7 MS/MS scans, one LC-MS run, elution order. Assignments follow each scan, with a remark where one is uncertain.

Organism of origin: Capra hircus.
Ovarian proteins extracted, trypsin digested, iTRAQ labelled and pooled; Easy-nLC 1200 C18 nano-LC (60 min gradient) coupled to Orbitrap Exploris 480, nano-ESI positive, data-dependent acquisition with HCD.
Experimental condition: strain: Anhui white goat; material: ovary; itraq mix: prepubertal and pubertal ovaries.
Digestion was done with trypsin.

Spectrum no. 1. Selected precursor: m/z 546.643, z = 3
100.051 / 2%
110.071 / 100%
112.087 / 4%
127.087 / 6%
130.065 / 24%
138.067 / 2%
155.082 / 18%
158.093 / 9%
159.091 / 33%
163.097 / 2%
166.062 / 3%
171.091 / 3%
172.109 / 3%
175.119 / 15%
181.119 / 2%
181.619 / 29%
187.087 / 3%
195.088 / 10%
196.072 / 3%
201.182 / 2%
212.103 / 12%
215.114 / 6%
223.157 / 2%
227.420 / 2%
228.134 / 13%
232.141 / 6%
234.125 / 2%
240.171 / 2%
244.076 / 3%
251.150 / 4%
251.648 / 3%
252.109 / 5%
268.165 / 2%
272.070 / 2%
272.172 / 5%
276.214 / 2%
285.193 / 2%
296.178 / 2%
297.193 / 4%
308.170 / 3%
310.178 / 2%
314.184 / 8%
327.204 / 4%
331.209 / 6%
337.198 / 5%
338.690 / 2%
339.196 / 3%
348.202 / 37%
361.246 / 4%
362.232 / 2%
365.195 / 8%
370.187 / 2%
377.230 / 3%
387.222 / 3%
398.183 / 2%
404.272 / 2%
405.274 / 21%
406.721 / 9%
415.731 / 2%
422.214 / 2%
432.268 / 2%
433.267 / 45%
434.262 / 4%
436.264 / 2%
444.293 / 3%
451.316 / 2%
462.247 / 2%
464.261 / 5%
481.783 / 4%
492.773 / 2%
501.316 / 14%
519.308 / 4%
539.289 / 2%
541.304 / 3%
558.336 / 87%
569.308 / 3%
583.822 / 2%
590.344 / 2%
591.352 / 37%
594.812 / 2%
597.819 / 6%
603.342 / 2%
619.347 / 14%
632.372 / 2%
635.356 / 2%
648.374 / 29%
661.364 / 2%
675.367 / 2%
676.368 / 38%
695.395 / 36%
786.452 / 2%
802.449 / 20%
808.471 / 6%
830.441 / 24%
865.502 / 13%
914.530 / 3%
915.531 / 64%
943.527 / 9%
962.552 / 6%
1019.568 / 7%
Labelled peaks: -
Potential peptides: no confident match

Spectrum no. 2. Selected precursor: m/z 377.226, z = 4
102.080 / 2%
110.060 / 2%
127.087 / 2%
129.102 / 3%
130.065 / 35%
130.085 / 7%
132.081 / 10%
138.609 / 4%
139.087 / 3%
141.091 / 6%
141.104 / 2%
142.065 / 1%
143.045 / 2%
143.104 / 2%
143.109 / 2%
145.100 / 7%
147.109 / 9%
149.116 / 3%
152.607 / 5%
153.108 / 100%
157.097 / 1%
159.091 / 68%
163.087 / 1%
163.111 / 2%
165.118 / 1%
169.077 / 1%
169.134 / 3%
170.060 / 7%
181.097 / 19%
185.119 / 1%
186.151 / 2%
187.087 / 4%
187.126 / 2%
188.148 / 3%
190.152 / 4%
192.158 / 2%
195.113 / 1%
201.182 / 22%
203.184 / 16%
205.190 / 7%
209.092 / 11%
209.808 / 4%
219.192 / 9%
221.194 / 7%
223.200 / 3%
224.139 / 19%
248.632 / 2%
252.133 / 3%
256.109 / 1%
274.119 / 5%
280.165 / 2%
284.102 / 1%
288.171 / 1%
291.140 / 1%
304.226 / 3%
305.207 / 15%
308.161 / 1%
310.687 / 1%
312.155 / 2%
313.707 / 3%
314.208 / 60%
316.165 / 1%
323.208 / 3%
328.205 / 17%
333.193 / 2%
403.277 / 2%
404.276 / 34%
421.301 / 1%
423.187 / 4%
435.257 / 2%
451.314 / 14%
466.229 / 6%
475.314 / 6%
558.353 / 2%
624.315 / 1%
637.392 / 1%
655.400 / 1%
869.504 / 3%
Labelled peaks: 159.091 is imm. W | 252.133 is internal-AT(-18.01)P | 280.165 is internal-T(-18.01)PV | 310.687 is y_2-NH3++ | 312.155 is internal-PVD | 404.276 is b_1 | 451.314 is y_1 | 475.314 is b_2 | 558.353 is b_3 | 637.392 is y_2 | 655.400 is b_4 | 869.504 is b_6
Potential peptides: {"(+304.21)-VAT(-18.01)PVDWK(+304.21)": "toss-up", "(+304.21)-VATPVD(-18.01)WK(+304.21)": "long shot"}
These differ only in where the modification sits.

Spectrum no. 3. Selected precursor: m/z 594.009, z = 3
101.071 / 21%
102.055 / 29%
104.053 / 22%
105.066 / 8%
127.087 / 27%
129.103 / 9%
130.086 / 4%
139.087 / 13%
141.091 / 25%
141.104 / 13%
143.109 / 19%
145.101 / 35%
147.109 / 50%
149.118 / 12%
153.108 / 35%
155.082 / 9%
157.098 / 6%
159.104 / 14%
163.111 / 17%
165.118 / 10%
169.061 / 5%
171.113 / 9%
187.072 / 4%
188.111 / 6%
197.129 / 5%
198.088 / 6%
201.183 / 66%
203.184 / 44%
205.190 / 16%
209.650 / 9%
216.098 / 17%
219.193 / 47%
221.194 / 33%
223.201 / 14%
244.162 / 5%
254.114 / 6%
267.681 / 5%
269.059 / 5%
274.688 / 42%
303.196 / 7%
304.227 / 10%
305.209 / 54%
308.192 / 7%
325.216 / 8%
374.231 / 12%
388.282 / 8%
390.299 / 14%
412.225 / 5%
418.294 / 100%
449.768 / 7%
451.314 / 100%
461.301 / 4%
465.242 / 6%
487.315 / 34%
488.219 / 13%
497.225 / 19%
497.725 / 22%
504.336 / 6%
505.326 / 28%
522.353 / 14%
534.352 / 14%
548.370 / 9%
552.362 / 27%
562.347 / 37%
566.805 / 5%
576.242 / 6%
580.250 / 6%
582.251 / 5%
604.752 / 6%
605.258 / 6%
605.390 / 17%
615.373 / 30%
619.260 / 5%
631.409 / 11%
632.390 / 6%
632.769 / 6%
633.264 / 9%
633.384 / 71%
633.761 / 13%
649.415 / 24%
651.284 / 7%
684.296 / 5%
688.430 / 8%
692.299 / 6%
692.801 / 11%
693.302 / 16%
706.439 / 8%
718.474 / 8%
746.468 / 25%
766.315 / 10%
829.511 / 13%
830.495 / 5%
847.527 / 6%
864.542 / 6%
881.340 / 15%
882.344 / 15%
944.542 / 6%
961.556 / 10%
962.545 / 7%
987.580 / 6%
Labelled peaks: -
Potential peptides: no peptide assigned

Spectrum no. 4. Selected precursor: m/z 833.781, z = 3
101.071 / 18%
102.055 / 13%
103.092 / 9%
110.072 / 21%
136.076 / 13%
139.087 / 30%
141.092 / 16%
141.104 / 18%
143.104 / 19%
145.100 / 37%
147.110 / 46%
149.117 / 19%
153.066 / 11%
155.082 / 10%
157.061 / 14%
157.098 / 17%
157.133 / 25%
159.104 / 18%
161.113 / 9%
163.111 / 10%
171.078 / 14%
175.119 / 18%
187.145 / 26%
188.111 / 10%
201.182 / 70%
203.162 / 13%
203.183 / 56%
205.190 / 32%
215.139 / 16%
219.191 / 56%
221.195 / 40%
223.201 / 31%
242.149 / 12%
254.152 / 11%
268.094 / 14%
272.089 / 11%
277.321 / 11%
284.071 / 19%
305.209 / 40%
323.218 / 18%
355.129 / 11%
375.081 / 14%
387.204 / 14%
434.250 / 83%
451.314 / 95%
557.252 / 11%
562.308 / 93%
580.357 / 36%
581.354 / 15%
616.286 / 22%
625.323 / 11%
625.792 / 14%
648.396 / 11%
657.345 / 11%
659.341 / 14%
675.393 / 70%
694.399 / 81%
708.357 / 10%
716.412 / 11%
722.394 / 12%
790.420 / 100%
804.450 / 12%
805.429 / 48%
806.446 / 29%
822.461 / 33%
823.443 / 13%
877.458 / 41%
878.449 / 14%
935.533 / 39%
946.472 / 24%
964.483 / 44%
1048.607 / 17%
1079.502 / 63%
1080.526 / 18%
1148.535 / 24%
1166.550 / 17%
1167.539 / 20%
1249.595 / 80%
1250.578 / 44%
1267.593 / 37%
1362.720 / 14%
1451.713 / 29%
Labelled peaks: 101.071 is imm. Q | 102.055 is imm. E | 187.145 is internal-TI-CO | 215.139 is internal-TI | 242.149 is internal-QL | 305.209 is intact tag | 434.250 is b_1 | 451.314 is y_1 | 562.308 is b_2 | 580.357 is y_2 | 675.393 is b_3 | 694.399 is y_3 | 790.420 is b_4 | 804.450 is y_4-H2O | 805.429 is y_4-NH3 | 822.461 is y_4 | 877.458 is b_5 | 935.533 is y_5 | 946.472 is b_6-H2O | 964.483 is b_6 | 1048.607 is y_6 | 1079.502 is b_7 | 1148.535 is b_8-H2O | 1166.550 is b_8 | 1249.595 is b_9-H2O | 1250.578 is b_9-NH3 | 1267.593 is b_9 | 1451.713 is b_11
Potential peptides: {"(+304.21)-EQLDSSN(+0.98)STIAILQNEK(+304.21)": "near certain"}
Chemical formula: C92[13C]14H179N27[15N]2O39 | Theoretical neutral mass: 2498.3325 Da | Cleavages seen: 15 of 16 | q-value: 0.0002 | Order not fixed by the main ion series: I10-A11

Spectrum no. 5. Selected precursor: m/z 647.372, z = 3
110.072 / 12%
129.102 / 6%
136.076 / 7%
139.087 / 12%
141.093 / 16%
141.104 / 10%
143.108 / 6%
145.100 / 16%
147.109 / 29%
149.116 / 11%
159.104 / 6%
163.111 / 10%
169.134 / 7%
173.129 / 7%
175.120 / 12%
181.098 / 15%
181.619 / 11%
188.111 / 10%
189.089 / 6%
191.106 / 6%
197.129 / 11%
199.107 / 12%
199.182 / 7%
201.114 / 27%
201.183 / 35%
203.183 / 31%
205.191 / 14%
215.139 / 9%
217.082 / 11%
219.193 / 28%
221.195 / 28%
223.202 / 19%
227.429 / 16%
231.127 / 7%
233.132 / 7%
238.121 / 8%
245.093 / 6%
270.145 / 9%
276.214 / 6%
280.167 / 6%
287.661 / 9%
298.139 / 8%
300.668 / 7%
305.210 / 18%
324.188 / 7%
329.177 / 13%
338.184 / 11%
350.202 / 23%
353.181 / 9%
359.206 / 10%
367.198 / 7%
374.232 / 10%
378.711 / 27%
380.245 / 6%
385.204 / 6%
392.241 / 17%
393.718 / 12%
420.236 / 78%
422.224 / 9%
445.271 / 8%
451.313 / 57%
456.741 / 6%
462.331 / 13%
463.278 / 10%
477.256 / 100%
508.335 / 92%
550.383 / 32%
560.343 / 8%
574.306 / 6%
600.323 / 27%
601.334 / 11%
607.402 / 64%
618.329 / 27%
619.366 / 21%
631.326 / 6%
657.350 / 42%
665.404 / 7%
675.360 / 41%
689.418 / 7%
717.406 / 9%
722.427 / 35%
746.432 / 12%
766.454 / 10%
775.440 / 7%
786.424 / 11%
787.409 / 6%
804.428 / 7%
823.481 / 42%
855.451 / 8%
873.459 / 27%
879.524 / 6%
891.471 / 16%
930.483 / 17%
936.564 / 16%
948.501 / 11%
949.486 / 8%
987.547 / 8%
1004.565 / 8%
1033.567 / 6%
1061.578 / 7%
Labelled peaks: 305.210 is intact tag | 385.204 is internal-PTVS | 392.241 is a_1 | 420.236 is b_1 | 451.313 is y_1 | 550.383 is y_2 | 600.323 is b_3-H2O | 618.329 is b_3 | 717.406 is b_4 | 722.427 is y_3 | 786.424 is b_5-H2O | 804.428 is b_5 | 823.481 is y_4 | 873.459 is b_6-H2O | 891.471 is b_6 | 936.564 is y_5 | 1004.565 is b_7
Potential peptides: {"(+304.21)-DPTVSSLLTD(+57.02)VK(+304.21)": "likely"}

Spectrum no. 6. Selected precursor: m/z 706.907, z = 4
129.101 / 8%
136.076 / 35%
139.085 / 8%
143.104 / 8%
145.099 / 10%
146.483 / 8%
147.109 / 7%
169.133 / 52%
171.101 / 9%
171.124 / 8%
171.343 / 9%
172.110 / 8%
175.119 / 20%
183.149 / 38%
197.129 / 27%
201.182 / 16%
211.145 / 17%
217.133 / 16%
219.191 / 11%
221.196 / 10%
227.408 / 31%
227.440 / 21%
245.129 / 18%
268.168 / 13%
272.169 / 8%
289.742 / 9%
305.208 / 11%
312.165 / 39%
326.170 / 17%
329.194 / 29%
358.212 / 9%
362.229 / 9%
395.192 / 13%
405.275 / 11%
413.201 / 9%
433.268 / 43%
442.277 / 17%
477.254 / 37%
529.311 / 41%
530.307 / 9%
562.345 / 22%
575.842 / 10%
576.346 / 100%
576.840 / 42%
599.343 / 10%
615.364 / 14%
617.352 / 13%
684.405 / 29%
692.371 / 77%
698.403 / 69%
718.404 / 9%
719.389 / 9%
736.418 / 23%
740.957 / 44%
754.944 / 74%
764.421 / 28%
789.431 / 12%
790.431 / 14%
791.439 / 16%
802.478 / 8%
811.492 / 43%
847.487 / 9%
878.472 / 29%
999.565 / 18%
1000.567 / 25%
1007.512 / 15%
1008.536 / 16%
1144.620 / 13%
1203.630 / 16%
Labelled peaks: 136.076 is imm. Y | 169.133 is internal-PV-CO | 175.119 is y_1 | 183.149 is internal-LP-CO | 197.129 is internal-PV | 211.145 is internal-LP | 217.133 is internal-PF-CO | 245.129 is internal-PF | 312.165 is y_3-NH3 | 326.170 is internal-PVE | 329.194 is y_3 | 358.212 is internal-PFL | 413.201 is internal-PVES | 442.277 is y_4 | 477.254 is b_1 | 529.311 is y_5 | 562.345 is a_2 | 576.346 is b_4++ | 692.371 is y_6 | 698.403 is b_6++ | 719.389 is b_3 | 754.944 is b_7++ | 791.439 is y_7 | 802.478 is b_8-H2O++ | 811.492 is b_8++ | 878.472 is y_8 | 1007.512 is y_9 | 1203.630 is y_11
Potential peptides: {"(+304.21)-D(+57.02)LEK(+304.21)PFLLPVESVYSIPGR": "likely"}

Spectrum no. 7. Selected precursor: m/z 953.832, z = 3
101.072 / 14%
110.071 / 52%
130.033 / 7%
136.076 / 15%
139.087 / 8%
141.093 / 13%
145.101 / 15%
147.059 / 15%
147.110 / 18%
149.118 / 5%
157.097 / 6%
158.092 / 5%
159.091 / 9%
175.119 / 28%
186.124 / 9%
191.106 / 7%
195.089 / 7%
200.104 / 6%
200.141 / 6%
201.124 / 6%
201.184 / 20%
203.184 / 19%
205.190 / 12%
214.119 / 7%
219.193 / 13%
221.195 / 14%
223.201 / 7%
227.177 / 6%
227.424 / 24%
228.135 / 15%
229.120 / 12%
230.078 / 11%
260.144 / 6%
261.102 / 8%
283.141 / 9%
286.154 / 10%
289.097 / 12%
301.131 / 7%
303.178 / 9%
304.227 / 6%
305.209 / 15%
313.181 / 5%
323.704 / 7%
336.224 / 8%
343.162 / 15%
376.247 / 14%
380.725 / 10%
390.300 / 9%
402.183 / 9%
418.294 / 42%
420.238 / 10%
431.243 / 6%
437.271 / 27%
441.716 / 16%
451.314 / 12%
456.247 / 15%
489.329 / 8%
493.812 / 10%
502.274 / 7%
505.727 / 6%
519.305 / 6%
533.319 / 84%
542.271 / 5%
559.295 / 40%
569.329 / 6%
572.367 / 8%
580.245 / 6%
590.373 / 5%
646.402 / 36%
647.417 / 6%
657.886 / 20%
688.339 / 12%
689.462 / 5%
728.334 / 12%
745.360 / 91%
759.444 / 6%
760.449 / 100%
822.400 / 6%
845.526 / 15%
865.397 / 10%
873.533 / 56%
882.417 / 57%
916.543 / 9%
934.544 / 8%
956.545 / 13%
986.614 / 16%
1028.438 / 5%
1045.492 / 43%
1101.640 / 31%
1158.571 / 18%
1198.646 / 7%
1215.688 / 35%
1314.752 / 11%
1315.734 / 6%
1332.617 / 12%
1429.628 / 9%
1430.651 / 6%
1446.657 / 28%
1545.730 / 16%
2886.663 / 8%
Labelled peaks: -
Potential peptides: no confident match